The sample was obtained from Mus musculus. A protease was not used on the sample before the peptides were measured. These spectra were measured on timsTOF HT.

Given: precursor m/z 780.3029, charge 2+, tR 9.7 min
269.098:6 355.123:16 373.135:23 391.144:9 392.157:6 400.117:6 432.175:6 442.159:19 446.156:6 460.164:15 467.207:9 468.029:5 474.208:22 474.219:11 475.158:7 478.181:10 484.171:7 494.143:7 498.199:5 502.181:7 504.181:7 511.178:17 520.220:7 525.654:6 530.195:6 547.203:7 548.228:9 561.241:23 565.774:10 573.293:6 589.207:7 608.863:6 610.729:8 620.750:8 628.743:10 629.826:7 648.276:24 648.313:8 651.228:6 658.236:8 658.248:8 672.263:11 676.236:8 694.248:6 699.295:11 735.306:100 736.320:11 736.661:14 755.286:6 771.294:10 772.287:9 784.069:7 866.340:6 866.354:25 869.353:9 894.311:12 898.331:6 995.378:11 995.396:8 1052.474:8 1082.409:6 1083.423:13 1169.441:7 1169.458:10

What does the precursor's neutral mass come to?
Take the m/z, subtract 1.00728, multiply what remains by 2, and you get 1558.591 Da.

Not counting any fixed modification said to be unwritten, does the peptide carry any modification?
Negative.

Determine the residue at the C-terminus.
G (glycine).

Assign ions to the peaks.
474.208 = y5, 561.241 = y6, 648.276 = y7, 735.306 = y8, 866.340 = y9, 995.396 = y10, 498.199 = y10^2, 1082.409 = y11, 1169.458 = y12, 628.743 = y13^2, 672.263 = y14^2, 391.144 = b4, 478.181 = b5, 694.248 = b7, 373.135 = b4-H2O, 460.164 = b5-H2O, 547.203 = b6-H2O, 676.236 = b7-H2O, 894.311 = b9-H2O, 771.294 = p-H2O^2

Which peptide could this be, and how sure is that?
ESSSSSEMSSSGGHFG, confident, 99%